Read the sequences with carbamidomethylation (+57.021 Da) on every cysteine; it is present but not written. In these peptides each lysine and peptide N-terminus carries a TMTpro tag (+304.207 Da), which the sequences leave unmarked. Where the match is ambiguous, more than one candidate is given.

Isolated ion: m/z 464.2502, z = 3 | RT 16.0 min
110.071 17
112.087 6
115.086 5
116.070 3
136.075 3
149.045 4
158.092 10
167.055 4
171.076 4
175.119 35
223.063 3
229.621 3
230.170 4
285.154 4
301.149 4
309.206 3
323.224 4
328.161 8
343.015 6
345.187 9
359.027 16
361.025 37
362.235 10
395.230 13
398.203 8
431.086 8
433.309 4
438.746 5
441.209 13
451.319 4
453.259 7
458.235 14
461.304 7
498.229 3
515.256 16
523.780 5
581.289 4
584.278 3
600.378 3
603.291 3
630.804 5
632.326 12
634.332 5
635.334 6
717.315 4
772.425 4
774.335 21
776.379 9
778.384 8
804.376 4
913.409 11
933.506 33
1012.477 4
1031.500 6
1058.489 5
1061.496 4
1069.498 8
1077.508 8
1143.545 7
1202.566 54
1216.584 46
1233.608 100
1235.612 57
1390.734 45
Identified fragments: 175.119 (y1 +R), 345.187 (y3 +P(+15.99)G), 458.235 (y4 +P(+15.99)), 229.621 (y4^2+), 515.256 (y5 +G), 717.315 (y7 +DS), 774.335 (y8 +G), 362.235 (b1 +G), 461.304 (b2 +V), 309.206 (b3^2+ +R), 395.230 (b5^2+ +GD), 438.746 (b6^2+ +S), 933.506 (b7 +G), 523.780 (b8^2+ +P(+15.99)), 158.092 (y1-NH3), 328.161 (y3-NH3), 441.209 (y4-NH3), 498.229 (y5-NH3), 584.278 (y6-H2O), 913.409 (y9-NH3), 1012.477 (y10-NH3), 600.378 (b3-NH3), 772.425 (b5-NH3), 433.309 (a2), 1390.734 (prec), 112.087 (imm(R-NH3))
Rank 1: GVRGDSGP(+15.99)P(+15.99)GR
Certainty: medium
Neutral mass: 1389.729 Da

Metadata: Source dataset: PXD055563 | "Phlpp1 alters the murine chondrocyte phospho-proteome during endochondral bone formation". Sample species: Mus musculus. Recorded for this sample: material: chondrocytes; extract: total protein (unenriched); fraction: 06. Enzymatic digestion was performed using trypsin. The experiment used Orbitrap Fusion Lumos as its mass spectrometer.